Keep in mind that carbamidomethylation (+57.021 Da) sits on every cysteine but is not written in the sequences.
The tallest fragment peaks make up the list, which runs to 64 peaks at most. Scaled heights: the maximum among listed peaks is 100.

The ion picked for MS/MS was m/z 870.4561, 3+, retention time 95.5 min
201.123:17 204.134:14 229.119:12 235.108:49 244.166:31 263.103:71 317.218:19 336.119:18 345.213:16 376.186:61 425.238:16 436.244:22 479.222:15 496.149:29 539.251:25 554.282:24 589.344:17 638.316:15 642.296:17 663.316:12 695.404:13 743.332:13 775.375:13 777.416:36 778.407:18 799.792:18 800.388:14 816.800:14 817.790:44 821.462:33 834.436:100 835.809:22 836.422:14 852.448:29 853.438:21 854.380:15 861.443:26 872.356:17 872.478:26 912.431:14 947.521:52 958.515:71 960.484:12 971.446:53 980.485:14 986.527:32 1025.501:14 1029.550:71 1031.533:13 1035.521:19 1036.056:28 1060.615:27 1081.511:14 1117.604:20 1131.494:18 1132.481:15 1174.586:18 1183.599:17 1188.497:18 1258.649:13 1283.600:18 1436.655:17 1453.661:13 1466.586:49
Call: DFIYVSQDPKDQLLLGPTYATPK - 0.99
Elemental formula: C121H185N27O37 | Precursor mass error: +1.5 ppm | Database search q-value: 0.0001 | Species: Mus musculus
Explained peaks:
235.108,a2+
244.166,y2+
263.103,b2+
345.213,y3+
376.186,b3+
539.251,b4+
638.316,b5+
695.404,internal-PKDQLL
775.375,b13++
777.416,y7+
821.462,y15++
834.436,y8+
947.521,y9+
986.527,y18++
1036.056,y19++
1060.615,y10+
1117.604,y20++
1174.586,b21-H2O++
1183.599,b21++
1436.655,b12+

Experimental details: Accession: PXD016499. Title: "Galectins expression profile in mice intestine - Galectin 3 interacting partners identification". The sample originates from Mus musculus. Digestion of the proteins employed trypsin. How were the ions fragmented? By HCD.